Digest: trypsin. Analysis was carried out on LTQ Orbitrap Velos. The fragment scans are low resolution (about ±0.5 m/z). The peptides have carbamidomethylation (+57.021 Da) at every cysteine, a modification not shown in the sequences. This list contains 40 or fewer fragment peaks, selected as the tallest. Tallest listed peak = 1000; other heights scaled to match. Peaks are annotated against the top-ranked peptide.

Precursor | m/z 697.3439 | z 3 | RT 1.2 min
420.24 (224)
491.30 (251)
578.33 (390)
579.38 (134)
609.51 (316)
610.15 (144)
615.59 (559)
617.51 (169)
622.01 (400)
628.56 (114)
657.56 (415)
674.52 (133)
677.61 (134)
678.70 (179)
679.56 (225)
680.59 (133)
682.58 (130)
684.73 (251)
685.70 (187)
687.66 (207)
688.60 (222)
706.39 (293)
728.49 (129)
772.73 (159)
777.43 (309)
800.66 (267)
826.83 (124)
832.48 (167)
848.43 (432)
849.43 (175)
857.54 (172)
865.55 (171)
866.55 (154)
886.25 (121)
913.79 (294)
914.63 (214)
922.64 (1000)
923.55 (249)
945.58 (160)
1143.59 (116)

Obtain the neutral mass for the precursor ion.
2089.010 Da, obtained as 3 × (m/z − 1.00728).

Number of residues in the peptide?
Peptide length = 20 residues.

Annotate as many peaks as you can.
420.24 (y3+) | 491.30 (y4+) | 578.33 (y5+) | 706.39 (y6+) | 777.43 (y7+) | 848.43 (y8+) | 617.51 (y12++) | 922.64 (y18++) | 615.59 (b6+) | 728.49 (b7+) | 857.54 (b8+) | 1143.59 (b11+) | 622.01 (b12++) | 657.56 (b13++) | 800.66 (b16++) | 579.38 (y5+ isotope) | 849.43 (y8+ isotope)

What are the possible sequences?
FVPLSALEGDNVAAQSANMR
Posterior probability: 99%
Also possible: n/a

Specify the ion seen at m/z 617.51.
At m/z 617.51 the ion is y12++, which denotes the last 12 residues (GDNVAAQSANMR), charge 2+.

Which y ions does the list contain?
y3, y4, y5, y6, y7, y8, y12 and y18.